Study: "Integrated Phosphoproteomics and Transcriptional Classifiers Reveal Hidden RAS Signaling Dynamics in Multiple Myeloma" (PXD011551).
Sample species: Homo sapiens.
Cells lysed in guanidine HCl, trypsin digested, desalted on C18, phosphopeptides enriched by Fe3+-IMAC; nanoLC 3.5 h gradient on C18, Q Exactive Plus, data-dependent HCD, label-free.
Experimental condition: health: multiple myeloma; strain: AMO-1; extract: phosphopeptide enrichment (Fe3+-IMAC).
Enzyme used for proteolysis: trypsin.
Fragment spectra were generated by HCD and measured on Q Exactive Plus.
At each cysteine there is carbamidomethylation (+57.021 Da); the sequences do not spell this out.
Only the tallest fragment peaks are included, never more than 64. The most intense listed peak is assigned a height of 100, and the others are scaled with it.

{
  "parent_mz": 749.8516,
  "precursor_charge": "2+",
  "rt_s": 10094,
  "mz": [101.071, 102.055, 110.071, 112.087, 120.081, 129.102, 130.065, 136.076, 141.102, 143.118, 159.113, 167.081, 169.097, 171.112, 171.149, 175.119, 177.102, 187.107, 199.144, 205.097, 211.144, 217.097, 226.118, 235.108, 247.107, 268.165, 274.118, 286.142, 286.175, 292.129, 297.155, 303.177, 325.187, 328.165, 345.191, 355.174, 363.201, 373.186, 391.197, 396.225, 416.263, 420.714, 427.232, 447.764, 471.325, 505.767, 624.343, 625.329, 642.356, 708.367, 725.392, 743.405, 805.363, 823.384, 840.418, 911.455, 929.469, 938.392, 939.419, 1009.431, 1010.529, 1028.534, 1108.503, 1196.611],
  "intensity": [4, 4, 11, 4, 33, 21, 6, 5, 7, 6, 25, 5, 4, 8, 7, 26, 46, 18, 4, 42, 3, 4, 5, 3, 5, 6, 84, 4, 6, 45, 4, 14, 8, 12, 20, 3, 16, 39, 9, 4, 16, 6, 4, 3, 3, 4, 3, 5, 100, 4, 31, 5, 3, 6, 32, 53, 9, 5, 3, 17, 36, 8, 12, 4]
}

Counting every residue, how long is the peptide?
Its length is 13 residues.

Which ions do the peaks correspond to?
175.119 [y1], 303.177 [y2], 416.263 [y3], 642.356 [y5], 938.392 [y7], 1009.431 [y8], 1108.503 [y9], 205.097 [b2], 292.129 [b3], 391.197 [b4], 624.343 [y5-H2O], 625.329 [y5-NH3], 725.392 [y6-H3PO4], 805.363 [y6-H2O], 363.201 [y6-H3PO4++], 840.418 [y7-H3PO4], 420.714 [y7-H3PO4++], 911.455 [y8-H3PO4], 1010.529 [y9-H3PO4], 505.767 [y9-H3PO4++], 274.118 [b3-H2O], 373.186 [b4-H2O], 177.102 [a2], 143.118 [internal VA-CO], 159.113 [internal SV-CO], 169.097 [internal SV-H2O], 171.112 [internal VA], 171.149 [internal VV-CO], 187.107 [internal SV], 199.144 [internal VV], 217.097 [internal FS-H2O], 235.108 [internal FS], 268.165 [internal SVV-H2O], 286.142 [internal VAD], 286.175 [internal SVV], 101.071 [imm(Q)], 102.055 [imm(E)], 112.087 [imm(R-NH3)], 120.081 [imm(F)]

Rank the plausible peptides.
GFSVVADT[+79.9663]PELQR
Confidence in the match: high, 99%

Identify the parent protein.
LIM and SH3 domain protein 1 (LASP1, Q14847), residues 97 to 109.